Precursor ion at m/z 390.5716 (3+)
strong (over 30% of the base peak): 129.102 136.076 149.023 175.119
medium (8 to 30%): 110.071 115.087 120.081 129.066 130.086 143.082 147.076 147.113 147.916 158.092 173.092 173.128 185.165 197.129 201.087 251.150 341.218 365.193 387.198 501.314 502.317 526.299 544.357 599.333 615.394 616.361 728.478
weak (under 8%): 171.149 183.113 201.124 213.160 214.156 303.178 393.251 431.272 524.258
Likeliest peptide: AAAEVLALQKR
Confidence: confident, 99%
Calculated mass: 1168.6928 Da
Explained intensity: 21%
Cleavages seen: 6 of 10
Matched peaks:
115.087: a_2
143.082: b_2
158.092: y_1-NH3
175.119: y_1
431.272: y_3
544.357: y_4
615.394: y_5
728.478: y_6

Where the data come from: Protein cleavage by trypsin. Instrument: Orbitrap Fusion, HCD.